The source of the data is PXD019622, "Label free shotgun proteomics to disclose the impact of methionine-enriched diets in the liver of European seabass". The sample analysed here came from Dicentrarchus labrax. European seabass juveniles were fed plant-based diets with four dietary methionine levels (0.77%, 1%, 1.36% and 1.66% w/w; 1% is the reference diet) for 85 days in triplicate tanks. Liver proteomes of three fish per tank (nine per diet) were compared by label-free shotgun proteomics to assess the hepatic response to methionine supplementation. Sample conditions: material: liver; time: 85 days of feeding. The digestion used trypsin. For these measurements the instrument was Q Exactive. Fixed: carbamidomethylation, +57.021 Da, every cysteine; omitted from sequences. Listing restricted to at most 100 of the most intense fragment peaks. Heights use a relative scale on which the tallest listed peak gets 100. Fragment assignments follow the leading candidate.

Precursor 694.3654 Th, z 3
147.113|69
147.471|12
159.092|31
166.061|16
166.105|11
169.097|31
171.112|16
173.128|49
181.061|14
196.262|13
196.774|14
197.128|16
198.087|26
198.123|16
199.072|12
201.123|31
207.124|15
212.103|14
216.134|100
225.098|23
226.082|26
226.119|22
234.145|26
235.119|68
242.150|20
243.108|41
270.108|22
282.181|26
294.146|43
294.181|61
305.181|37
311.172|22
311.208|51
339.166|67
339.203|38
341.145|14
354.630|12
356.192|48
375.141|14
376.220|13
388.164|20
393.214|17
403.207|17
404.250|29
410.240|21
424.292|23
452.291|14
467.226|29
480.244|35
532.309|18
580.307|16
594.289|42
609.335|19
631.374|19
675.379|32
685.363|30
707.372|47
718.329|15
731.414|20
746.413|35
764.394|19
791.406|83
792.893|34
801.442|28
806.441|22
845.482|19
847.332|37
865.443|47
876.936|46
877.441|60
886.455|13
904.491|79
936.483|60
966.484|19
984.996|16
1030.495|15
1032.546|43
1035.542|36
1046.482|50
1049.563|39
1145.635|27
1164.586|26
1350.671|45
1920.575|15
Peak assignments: 147.11 = y1; 294.18 = y2; 480.24 = y4; 594.29 = y5; 707.37 = y6; 806.44 = y7; 1035.54 = y10; 1164.59 = y11; 1350.67 = y12; 792.89 = y14^2; 876.94 = y16^2; 201.12 = b2; 731.41 = b7; 311.21 = b3-H2O; 173.13 = a2; 403.21 = int PAPH; 718.33 = int PAPHWE; 159.09 = Imm-W; 877.44 = y16^2 isotope
Interpretation: ISKPAPHWEGTAVINGEFK
Reliability: 0.99
Not ruled out: n/a
Modified residues: none
Formula: C96H145N25O27
Bond coverage: 12 of 18
Protein: thioredoxin-dependent peroxiredoxin (prdx4, A0A8C4DX98)
Protein's organism: Dicentrarchus labrax
Measured neutral mass: 2080.074 Da
Order taken from the database: I1-S2, P4-A5, P6-H7, G10-A12, G16-E17